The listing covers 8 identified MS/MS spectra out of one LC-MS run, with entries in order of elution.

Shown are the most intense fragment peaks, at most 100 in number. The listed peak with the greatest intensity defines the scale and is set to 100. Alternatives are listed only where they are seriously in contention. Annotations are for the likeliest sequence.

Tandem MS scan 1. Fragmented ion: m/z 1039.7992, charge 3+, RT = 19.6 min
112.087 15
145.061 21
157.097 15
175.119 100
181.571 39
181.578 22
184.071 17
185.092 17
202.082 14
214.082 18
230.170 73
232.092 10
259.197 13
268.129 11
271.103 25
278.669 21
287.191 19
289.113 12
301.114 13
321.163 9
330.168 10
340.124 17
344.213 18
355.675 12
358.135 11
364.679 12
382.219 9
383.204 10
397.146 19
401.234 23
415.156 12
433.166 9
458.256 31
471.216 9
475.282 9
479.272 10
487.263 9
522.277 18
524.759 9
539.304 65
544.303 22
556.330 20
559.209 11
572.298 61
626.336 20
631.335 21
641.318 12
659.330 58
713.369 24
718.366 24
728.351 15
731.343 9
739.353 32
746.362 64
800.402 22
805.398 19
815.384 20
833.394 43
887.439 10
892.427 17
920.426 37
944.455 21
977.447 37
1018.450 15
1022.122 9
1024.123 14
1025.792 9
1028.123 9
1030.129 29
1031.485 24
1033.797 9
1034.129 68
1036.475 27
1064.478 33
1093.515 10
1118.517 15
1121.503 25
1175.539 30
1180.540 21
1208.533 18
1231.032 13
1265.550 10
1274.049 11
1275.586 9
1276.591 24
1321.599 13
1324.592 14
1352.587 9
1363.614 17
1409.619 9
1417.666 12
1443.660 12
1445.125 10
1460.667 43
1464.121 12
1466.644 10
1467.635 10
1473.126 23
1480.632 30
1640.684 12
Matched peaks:
ion	m/z
y1 +R	175.119
y5	556.330
y5^2+	278.669
y11^2+	524.759
y16^2+	739.353
b1 +[+229.1629]-G	287.191
b2 +G	344.213
b3 +G	401.234
b4 +G	458.256
b5 +N	572.298
b6 +S	659.330
b7 +S	746.362
b8 +S	833.394
b9 +S	920.426
b10 +G	977.447
b11 +S	1064.478
b12 +G	1121.503
b13 +S	1208.533
b14 +G	1265.550
b15 +S	1352.587
b16 +G	1409.619
b19 +SGS	1640.684
y5-NH3	539.304
y6-NH3	626.336
y7-NH3	713.369
y8-NH3	800.402
y9-NH3	887.439
y10-NH3	944.455
y11-NH3	1031.485
y12-NH3	1118.517
y13-NH3	1175.539
y14-NH3	1276.591
y15-NH3	1363.614
y16-NH3	1460.667
y24-H2O^2+	1018.450
b6-H2O	641.318
b7-H2O	728.351
b8-H2O	815.384
a1	259.197
a5	544.303
a6	631.335
a7	718.366
a8	805.398
a9	892.427
a13	1180.540
a15	1324.592
precursor-H2O^3+	1033.797
precursor-NH3^3+	1034.129
int. SG	145.061
int. SP-CO	157.097
int. NS-H2O	184.071
int. SP	185.092
int. NS	202.082
int. SSG-H2O	214.082
int. SSG	232.092
int. NSS-H2O	271.103
int. NSS	289.113
int. PGAR	382.219
immonium R-NH3	112.087
intact tag	230.170
Putative peptide: [+229.1629]-GGGGNSSSSGSGSGSGSGSPSTGSSGSSSSPGARR
Certainty: near certain, 99%
Molecular formula: C113[13C]4H194N43[15N]O56
Calculated monoisotopic mass: 3116.3790 Da
Intensity explained: 74%

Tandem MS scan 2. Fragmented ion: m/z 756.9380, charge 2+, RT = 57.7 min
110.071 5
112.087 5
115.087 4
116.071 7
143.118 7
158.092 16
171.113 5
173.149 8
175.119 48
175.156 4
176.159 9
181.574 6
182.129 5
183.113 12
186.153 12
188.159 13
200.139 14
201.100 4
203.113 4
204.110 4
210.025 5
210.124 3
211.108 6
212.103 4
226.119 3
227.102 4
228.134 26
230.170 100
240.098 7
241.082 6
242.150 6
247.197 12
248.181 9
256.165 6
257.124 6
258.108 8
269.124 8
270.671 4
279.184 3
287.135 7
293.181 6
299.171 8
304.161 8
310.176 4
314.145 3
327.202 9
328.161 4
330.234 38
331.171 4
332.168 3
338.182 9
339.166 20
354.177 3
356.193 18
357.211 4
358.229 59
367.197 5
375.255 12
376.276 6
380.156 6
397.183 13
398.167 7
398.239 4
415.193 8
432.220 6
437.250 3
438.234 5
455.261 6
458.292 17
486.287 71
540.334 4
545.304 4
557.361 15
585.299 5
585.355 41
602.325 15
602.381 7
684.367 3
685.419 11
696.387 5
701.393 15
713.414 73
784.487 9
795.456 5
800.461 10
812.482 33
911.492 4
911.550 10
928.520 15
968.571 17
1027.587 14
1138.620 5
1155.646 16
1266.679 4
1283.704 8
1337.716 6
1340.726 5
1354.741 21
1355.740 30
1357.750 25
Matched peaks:
ion	m/z
y1 +R	175.119
y2 +E	304.161
y3 +Q	432.220
y4 +L	545.304
y5 +G	602.325
y6 +V	701.393
y7 +V	800.461
y8 +Q	928.520
y9 +V	1027.587
y10 +Q	1155.646
b1 +[+229.1629]-Q	358.229
b2 +Q	486.287
b3 +V	585.355
b4 +Q	713.414
b5 +V	812.482
b6 +V	911.550
b7 +G	968.571
y1-NH3	158.092
y2-NH3	287.135
y3-NH3	415.193
y5-NH3	585.299
y6-NH3	684.367
y8-NH3	911.492
y10-NH3	1138.620
b4-NH3	696.387
b5-NH3	795.456
a1	330.234
a2	458.292
a3	557.361
a4	685.419
a5	784.487
int. GL-CO	143.118
int. GL	171.113
int. QV-CO	200.139
int. QV	228.134
int. QE-H2O	240.098
int. LQ	242.150
int. VVG	256.165
int. QE	258.108
int. GLQ	299.171
int. VQV	327.202
int. QVQ	356.193
int. VGLQ	398.239
int. QVQV	455.261
immonium R-NH3	112.087
intact tag	230.170
Putative peptide: [+229.1629]-QQVQVVGLQER
Certainty: near certain, 99%
Molecular formula: C62[13C]4H114N19[15N]O20
Calculated monoisotopic mass: 1511.8623 Da
Intensity explained: 68%

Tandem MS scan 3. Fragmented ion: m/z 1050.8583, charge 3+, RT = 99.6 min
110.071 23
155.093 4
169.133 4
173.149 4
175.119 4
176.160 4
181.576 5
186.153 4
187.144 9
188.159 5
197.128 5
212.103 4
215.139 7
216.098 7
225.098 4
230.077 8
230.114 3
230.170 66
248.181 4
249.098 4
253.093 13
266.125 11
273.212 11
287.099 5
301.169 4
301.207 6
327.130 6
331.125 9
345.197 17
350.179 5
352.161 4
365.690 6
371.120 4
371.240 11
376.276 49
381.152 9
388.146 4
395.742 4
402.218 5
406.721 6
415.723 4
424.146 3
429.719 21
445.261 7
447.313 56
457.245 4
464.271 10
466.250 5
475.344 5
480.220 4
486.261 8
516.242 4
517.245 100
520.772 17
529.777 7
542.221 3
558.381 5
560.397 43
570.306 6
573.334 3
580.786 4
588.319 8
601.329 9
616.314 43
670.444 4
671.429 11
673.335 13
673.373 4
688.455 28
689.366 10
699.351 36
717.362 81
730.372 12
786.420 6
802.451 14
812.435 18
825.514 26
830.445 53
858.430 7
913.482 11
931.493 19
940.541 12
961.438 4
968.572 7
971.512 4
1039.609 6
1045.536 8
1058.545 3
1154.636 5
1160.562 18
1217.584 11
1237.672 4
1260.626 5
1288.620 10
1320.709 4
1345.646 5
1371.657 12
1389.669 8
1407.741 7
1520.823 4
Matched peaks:
ion	m/z
y1 +K[+229.1629]	376.276
y2 +A	447.313
y3 +I	560.397
y4 +Q	688.455
y5 +H	825.514
y6 +D	940.541
y7 +V	1039.609
y8 +D	1154.636
b1 +[+229.1629]-D	345.197
b2 +G	402.218
b3 +D	517.245
b4 +V	616.314
b5 +T	717.362
b6 +I	830.445
b7 +T	931.493
b8 +N	1045.536
b9 +D	1160.562
b10 +G	1217.584
b11 +A	1288.620
b12 +T	1389.669
y4-H2O	670.444
y4-NH3	671.429
y9-CH4SO	1237.672
b5-H2O	699.351
b6-H2O	812.435
b7-H2O	913.482
b12-H2O	1371.657
a4	588.319
a5	689.366
a6	802.451
a11	1260.626
int. TI-CO	187.144
int. TI-H2O	197.128
int. GAT-H2O	212.103
int. TI	215.139
int. TN	216.098
int. DH-CO	225.098
int. ND	230.077
int. GAT	230.114
int. DH	253.093
int. HQ	266.125
int. NDG	287.099
int. TND	331.125
int. VDH	352.161
int. DHQ	381.152
int. TNDG	388.146
int. VDHQ	480.220
immonium H	110.071
intact tag	230.170
Putative peptide: [+229.1629]-DGDVTITNDGATILSM[+15.9949]M[+15.9949]DVDHQIAK[+229.1629]
Certainty: near certain, 99%
Molecular formula: C126[13C]8H222N32[15N]2O48S2
Calculated monoisotopic mass: 3149.5626 Da
Intensity explained: 75%

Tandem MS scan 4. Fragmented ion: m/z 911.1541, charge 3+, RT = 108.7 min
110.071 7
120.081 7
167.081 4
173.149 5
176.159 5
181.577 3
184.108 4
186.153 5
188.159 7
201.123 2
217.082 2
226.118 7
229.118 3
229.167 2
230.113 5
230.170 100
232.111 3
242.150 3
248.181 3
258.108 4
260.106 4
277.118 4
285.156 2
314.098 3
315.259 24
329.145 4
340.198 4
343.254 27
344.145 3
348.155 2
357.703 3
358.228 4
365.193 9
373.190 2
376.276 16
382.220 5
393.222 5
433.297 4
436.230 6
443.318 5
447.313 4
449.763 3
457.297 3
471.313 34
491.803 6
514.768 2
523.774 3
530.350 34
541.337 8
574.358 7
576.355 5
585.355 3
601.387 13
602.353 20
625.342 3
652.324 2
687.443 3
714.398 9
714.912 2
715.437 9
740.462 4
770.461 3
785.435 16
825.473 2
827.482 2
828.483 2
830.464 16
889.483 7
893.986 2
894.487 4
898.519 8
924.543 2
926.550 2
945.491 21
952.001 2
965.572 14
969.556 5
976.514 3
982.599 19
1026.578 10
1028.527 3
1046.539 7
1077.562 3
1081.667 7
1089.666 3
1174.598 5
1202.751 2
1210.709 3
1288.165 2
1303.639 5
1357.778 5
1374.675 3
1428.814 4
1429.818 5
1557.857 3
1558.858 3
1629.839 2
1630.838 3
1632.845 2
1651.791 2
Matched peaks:
ion	m/z
y1 +K[+229.1629]	376.276
y2 +G	433.297
y3 +P	530.350
y4 +A	601.387
y7 +PQR	982.599
y7^2+	491.803
y8 +V	1081.667
y8^2+	541.337
y9 +E	1210.709
y10 +F	1357.778
y11 +A	1428.814
y11^2+	714.912
y12 +E	1557.857
y14^2+ +TQ	893.986
b1 +[+229.1629]-I	343.254
b2 +Q	471.313
b3 +M	602.353
b4 +L	715.437
b5 +D	830.464
b6 +D	945.491
b7 +T	1046.539
b8 +Q	1174.598
b9 +E	1303.639
b10 +A	1374.675
y5-NH3	740.462
y7-NH3	965.572
b7-H2O	1028.527
a1	315.259
a2	443.318
a3	574.358
a4	687.443
int. LD-CO	201.123
int. DT	217.082
int. PQ	226.118
int. LD	229.118
int. TQ	230.113
int. QM-CO	232.111
int. QE	258.108
int. QM	260.106
int. FE	277.118
int. QEA	329.145
int. LDD	344.145
int. EAF	348.155
int. QML	373.190
int. PQR	382.220
immonium F	120.081
intact tag	230.170
y14^2+ M+1	894.487
y11 M+1	1429.818
y12 M+1	1558.858
Putative peptide: [+229.1629]-IQMLDDTQEAFEVPQRAPGK[+229.1629]
Certainty: near certain, 99%
Molecular formula: C114[13C]8H197N29[15N]2O37S
Calculated monoisotopic mass: 2730.4416 Da
Intensity explained: 71%

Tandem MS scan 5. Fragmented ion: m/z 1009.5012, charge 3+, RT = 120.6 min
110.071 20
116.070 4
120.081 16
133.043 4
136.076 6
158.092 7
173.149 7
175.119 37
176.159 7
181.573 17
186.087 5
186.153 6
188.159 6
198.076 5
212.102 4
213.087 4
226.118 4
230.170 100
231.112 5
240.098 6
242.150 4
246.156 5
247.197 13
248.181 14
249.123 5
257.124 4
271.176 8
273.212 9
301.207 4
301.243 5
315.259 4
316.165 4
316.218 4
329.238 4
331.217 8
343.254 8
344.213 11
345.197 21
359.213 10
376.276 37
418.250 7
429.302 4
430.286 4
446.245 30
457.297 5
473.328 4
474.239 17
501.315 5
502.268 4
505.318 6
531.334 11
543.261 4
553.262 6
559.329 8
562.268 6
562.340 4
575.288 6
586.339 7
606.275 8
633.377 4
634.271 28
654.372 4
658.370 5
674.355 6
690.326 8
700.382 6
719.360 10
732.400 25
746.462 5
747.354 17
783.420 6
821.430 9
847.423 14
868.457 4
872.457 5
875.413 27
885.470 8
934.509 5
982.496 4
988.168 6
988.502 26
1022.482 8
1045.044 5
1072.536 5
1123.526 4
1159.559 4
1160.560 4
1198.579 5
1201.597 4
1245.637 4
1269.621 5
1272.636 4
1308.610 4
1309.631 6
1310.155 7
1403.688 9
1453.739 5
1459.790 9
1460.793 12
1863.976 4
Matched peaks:
ion	m/z
y1 +R	175.119
y5	501.315
y8 +GSS	732.400
y9 +D	847.423
y10^2+ +R	502.268
b1 +[+229.1629]-D	345.197
b2 +E	474.239
b3 +C[+57.0215]	634.271
b4 +L	747.354
b5 +Q	875.413
b6 +F	1022.482
b7 +T	1123.526
b9 +AN	1308.610
y1-NH3	158.092
y2-NH3	271.176
a2	446.245
a3	606.275
a4	719.360
precursor-CH4SO^3+	988.168
int. ANA	257.124
immonium F	120.081
immonium C(cam)	133.043
intact tag	230.170
Putative peptide: [+229.1629]-DEC[+57.0215]LQFTANALALAM[+15.9949]ERDGSSGGVIR
Certainty: near certain, 99%
Molecular formula: C123[13C]4H209N36[15N]O44S2
Calculated monoisotopic mass: 3025.4800 Da
Intensity explained: 43%

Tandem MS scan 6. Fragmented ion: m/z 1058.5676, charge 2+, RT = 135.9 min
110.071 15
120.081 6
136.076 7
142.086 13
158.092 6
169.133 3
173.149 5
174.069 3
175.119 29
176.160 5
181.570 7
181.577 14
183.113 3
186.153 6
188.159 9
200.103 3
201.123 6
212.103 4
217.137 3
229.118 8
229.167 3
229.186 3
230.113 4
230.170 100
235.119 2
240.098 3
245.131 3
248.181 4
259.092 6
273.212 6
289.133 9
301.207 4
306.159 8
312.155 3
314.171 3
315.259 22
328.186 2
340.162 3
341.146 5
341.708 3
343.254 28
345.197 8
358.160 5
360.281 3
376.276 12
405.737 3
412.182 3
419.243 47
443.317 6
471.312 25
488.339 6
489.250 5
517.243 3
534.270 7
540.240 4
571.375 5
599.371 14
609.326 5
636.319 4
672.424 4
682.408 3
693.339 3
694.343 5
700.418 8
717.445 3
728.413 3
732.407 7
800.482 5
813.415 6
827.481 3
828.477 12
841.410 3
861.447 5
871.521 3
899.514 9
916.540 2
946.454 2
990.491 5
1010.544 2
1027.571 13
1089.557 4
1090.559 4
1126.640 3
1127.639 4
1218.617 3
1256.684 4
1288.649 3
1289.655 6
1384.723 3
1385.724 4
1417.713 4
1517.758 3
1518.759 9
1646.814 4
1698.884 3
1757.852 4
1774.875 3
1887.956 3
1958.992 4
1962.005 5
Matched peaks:
ion	m/z
y1 +R	175.119
y2 +M	306.159
y3 +I	419.243
y4 +D	534.270
y6 +VV	732.407
y7 +E	861.447
y8 +E	990.491
y9 +V	1089.557
y11 +AQ	1288.649
y13 +TQ	1517.758
b1 +[+229.1629]-L	343.254
b2 +Q	471.312
b3 +Q	599.371
b4 +T	700.418
b5 +Q	828.477
b6 +A	899.514
b7 +Q	1027.571
b8 +V	1126.640
b10 +EE	1384.723
y1-NH3	158.092
y2-NH3	289.133
y4-NH3	517.243
y11-NH3^2+	636.319
b4-H2O	682.408
b7-NH3	1010.544
a1	315.259
a2	443.317
a3	571.375
a4	672.424
a5	800.482
a6	871.521
int. QA	200.103
int. VE-CO	201.123
int. QT-H2O	212.103
int. IM-CO	217.137
int. VE	229.118
int. QT	230.113
int. IM	245.131
int. EE	259.092
int. VVD	314.171
int. EVV	328.186
int. VEE	358.160
intact tag	230.170
y9 M+1	1090.559
b8 M+1	1127.639
b10 M+1	1385.724
Putative peptide: [+229.1629]-LQQTQAQVEEVVDIMR
Certainty: near certain, 99%
Molecular formula: C87[13C]4H155N24[15N]O30S
Calculated monoisotopic mass: 2115.1197 Da
Intensity explained: 64%

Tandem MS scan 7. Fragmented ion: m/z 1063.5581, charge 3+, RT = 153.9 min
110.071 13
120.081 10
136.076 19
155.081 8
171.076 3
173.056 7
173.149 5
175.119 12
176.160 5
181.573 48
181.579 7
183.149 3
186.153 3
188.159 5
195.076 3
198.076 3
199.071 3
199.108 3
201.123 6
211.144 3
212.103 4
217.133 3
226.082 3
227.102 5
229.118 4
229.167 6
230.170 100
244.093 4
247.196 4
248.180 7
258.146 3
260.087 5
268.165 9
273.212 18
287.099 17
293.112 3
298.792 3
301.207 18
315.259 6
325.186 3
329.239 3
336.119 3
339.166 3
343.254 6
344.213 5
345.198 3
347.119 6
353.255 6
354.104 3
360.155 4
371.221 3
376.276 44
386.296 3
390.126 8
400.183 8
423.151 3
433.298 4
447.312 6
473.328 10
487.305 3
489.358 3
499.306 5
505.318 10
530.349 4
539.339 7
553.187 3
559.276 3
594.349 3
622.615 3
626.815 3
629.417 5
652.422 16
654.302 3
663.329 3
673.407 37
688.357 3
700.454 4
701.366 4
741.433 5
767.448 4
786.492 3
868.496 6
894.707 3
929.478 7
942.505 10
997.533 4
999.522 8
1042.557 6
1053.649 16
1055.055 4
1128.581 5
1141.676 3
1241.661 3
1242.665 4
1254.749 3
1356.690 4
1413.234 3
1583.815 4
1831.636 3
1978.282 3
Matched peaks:
ion	m/z
y1 +K[+229.1629]	376.276
y2 +Y	539.339
y3 +L	652.422
y4 +D	767.448
y5 +T	868.496
y6 +E	997.533
y7 +M	1128.581
y8 +L	1241.661
y9 +D	1356.690
y11 +VQ	1583.815
b1 +[+229.1629]-A	301.207
b3 +PT	499.306
b5 +LE	741.433
a1	273.212
int. DLM	360.155
immonium Y	136.076
intact tag	230.170
y8 M+1	1242.665
Putative peptide: [+229.1629]-APTLEAM[+15.9949]RDVYIVQDLMETDLYK[+229.1629]
Certainty: near certain, 99%
Molecular formula: C136[13C]8H232N30[15N]2O44S2
Calculated monoisotopic mass: 3187.6551 Da
Intensity explained: 36%

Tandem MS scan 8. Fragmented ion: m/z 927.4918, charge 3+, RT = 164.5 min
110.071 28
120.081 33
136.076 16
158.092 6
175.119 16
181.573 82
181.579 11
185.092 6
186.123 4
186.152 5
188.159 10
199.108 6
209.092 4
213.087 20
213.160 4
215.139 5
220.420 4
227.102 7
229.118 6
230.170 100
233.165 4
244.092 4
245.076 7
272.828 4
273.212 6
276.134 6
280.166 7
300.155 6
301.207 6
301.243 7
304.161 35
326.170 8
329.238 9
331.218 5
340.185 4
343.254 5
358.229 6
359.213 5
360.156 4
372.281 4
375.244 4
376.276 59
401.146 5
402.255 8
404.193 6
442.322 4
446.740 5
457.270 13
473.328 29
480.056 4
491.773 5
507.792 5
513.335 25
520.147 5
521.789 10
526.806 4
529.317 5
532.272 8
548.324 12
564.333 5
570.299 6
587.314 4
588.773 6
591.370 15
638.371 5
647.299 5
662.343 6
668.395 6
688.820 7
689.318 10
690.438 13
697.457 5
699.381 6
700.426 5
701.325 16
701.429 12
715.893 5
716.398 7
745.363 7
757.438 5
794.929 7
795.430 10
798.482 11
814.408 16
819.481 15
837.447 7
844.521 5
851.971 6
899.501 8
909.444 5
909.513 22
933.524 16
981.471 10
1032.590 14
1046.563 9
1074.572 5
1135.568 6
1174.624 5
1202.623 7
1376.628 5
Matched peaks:
ion	m/z
y1 +R	175.119
y2 +E	304.161
y4 +LD	532.272
y5 +D	647.299
b1 +[+229.1629]-V	329.238
b3 +AE	529.317
b6^2+ +RLD	457.270
b7^2+ +E	521.789
b10^2+ +IFQ	715.893
b12^2+ +TG	794.929
y1-NH3	158.092
b4-NH3	668.395
a1	301.243
a2	372.281
immonium F	120.081
immonium Y	136.076
intact tag	230.170
b10^2+ M+1	716.398
b12^2+ M+1	795.430
Putative peptide: [+229.1629]-VAERLDEIFQTGLVAYVDLDER
Certainty: near certain, 99%
Molecular formula: C121[13C]4H199N30[15N]O40
Calculated monoisotopic mass: 2779.4595 Da
Intensity explained: 28%

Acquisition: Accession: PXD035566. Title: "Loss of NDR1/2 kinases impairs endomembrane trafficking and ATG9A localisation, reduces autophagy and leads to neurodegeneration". Source organism: Mus musculus. Sample conditions: strain: C57BL/6J background; material: hippocampus; time: postnatal day 20; extract: total proteome (phospho-enrichment flow-through), high-pH reversed-phase fraction; tmt mix: 5 control and 5 Ndr1/2 double knockout hippocampi; fraction: high-pH fraction 4. The peptides come from proteins digested with trypsin. Acquisition details: instrument Orbitrap Eclipse, fragmentation HCD.